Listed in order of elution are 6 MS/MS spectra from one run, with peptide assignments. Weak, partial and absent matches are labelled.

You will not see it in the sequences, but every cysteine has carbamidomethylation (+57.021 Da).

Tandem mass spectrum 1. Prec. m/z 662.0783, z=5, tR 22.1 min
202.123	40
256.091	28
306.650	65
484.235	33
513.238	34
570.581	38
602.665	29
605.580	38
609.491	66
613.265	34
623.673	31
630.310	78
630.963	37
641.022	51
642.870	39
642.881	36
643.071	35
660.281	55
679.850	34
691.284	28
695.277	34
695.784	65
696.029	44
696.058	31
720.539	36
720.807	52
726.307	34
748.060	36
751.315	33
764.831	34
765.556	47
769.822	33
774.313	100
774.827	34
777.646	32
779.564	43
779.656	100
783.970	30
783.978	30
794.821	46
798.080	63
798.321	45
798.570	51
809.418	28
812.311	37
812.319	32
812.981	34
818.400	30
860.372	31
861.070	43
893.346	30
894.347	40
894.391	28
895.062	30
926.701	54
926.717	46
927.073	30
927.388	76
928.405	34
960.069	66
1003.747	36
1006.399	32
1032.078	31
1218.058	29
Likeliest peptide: VGGSEVTELSGSGHDSSYY[+79.9663]DDRSDHERER - very weak / VGGSEVTELSGSGHDSSY[+79.9663]YDDRSDHERER - very weak / VGGSEVTELS[+79.9663]GSGHDSSYYDDRSDHERER - very weak / VGGSEVTELSGSGHDS[+79.9663]SYYDDRSDHERER - very weak
Same sequence; the site is what is uncertain.
Neutral mass: 3305.355 Da
Assignments (first sequence): y7 (928.405), y20^3+ (812.311), y23^3+ (926.701), b7 (630.310)

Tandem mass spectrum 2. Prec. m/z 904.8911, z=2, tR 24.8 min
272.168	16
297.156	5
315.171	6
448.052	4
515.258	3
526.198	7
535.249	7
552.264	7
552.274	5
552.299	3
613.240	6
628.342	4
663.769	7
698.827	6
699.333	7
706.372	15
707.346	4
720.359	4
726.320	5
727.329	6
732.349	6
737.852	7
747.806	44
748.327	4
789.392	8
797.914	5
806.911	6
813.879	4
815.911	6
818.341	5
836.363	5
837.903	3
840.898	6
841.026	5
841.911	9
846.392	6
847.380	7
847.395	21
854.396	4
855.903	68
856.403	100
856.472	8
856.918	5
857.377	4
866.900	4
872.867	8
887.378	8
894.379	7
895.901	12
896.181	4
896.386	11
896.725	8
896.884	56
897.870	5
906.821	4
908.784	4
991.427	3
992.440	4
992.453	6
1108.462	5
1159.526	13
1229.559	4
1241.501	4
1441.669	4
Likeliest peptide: NSLPAS[+79.9663]PAHQLSSS[+79.9663]PR - strong / NSLPAS[+79.9663]PAHQLSS[+79.9663]SPR - very weak
Same sequence; the site is what is uncertain.
Neutral mass: 1807.768 Da
Assignments (first sequence): y2 (272.168), y4 (526.198), y5 (613.240), y6 (726.320), y8 (991.427), y10 (1159.526), y11^2+ (663.769), y13^2+ (747.806), b3 (315.171), b8 (818.341), y5-H3PO4 (515.258), y6-H3PO4 (628.342), y7-H2O (836.363), y13-H3PO4^2+ (698.827), b3-H2O (297.156), b6-H3PO4 (552.274), b8-H3PO4 (720.359), prec-H3PO4^2+ (855.903), prec-H2O^2+ (895.901), prec-NH3^2+ (896.386), y13-H3PO4^2+ M+1 (699.333), prec-H3PO4^2+ M+1 (856.403)

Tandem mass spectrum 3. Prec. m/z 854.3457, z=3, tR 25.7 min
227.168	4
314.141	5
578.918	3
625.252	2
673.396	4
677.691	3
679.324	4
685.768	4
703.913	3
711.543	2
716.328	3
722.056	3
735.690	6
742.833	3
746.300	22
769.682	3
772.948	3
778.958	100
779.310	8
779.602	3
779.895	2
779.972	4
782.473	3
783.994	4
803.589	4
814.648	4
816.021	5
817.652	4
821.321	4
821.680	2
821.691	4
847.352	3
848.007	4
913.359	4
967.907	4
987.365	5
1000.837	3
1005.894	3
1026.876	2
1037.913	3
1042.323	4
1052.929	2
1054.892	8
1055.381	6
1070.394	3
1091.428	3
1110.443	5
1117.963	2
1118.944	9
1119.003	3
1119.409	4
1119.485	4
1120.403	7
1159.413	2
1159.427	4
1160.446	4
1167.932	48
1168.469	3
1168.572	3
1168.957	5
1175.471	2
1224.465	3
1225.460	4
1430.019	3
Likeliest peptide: LLPEGEET[+79.9663]LESDDEKDEHTS[+79.9663]K - very weak / LLPEGEET[+79.9663]LES[+79.9663]DDEKDEHTSK - very weak / LLPEGEETLES[+79.9663]DDEKDEHTS[+79.9663]K - very weak / LLPEGEET[+79.9663]LESDDEKDEHT[+79.9663]SK - very weak
Same sequence; the site is what is uncertain.
Neutral mass: 2560.015 Da
Assignments (first sequence): y9 (1168.469), y11^2+ (685.768), y17^2+ (1054.892), y18^2+ (1119.409), y19^2+ (1167.932), y19^3+ (778.958), y20^2+ (1224.465), y17-H3PO4^2+ (1005.894), y18-H3PO4^2+ (1070.394), y19-H3PO4^2+ (1118.944), y19-NH3^2+ (1159.413), y20-H3PO4^2+ (1175.471), prec-H3PO4^3+ (821.691)

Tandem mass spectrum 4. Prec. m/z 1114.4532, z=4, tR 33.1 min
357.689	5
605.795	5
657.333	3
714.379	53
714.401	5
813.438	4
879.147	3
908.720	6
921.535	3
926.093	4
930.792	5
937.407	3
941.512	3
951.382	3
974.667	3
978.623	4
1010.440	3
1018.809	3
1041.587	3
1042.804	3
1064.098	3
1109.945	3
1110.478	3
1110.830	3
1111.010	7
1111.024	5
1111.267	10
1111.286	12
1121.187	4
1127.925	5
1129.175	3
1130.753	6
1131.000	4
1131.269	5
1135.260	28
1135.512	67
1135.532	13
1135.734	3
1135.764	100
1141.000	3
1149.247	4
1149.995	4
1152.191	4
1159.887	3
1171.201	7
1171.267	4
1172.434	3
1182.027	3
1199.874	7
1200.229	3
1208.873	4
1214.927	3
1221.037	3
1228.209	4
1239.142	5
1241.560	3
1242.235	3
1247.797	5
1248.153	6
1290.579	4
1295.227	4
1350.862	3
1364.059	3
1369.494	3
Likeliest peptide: EADEEGGENGPADQGFQPQEEEEREDS[+79.9663]DTEEQVPEALER - very weak / EADEEGGENGPADQGFQPQEEEEREDSDT[+79.9663]EEQVPEALER - very weak
Same sequence; the site is what is uncertain.
Neutral mass: 4453.784 Da
Assignments (first sequence): y6 (714.379), y6^2+ (357.689), y7 (813.438), y8 (941.512), y22^3+ (908.720), y23^3+ (951.382), prec-H2O^4+ (1109.945)

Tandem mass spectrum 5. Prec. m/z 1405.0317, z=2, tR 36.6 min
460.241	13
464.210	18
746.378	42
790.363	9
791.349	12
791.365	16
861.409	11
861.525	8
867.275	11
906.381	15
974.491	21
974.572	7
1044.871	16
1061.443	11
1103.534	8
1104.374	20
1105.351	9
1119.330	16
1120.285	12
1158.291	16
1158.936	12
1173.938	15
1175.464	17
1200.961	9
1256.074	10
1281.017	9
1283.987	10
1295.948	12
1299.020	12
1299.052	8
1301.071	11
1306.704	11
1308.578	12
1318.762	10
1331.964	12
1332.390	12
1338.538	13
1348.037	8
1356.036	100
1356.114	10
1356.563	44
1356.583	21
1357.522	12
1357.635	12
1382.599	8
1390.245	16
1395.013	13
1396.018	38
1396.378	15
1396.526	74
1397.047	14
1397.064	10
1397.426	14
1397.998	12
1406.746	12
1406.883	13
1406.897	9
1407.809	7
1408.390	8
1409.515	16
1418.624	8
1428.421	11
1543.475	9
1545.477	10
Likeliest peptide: NTFTAWS[+79.9663]DEES[+79.9663]DYEIDDRDVNK - moderate / NTFTAWSDEES[+79.9663]DY[+79.9663]EIDDRDVNK - very weak / NTFTAWS[+79.9663]DEESDY[+79.9663]EIDDRDVNK - very weak
Same sequence; the site is what is uncertain.
Neutral mass: 2808.049 Da
Assignments (first sequence): y6 (746.378), y7 (861.409), y8 (974.491), y9 (1103.534), y16^2+ (1044.871), y21^2+ (1348.037), b4 (464.210), b11 (1428.421), b12 (1543.475), b21^2+ (1331.964), y21-H3PO4^2+ (1299.020), b7-H3PO4 (790.363), prec-H3PO4^2+ (1356.036), prec-H2O^2+ (1396.018), prec-NH3^2+ (1396.526)

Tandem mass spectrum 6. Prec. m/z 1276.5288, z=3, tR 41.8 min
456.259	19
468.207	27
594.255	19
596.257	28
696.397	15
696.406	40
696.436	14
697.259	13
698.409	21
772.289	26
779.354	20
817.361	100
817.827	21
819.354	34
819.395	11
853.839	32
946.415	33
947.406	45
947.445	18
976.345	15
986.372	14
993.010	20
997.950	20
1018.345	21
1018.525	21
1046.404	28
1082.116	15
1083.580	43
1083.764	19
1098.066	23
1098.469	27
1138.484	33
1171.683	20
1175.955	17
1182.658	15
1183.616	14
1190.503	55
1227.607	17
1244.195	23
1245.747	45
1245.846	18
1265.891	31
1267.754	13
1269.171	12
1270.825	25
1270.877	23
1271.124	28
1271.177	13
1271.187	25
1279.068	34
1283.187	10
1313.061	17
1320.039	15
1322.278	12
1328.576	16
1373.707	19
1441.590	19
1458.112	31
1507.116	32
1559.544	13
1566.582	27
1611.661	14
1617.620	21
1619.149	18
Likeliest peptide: WTPVIVSNSVVS[+79.9663]EEEEEEAEEGENEEPQCQER - weak
Neutral mass: 3826.565 Da
Assignments: y6 (817.361), y17^2+ (1046.404), y26^2+ (1566.582), b6 (696.406), b10 (1083.580), b11 (1182.658)

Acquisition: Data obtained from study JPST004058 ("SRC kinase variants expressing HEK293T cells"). Taxon: Homo sapiens. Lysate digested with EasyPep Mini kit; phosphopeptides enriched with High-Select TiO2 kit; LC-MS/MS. Recorded for this sample: strain: HEK293T; material: cell lysate; extract: TiO2 phosphopeptide enrichment; genotype: GFP only (control). The protein sample was treated with trypsin for digestion.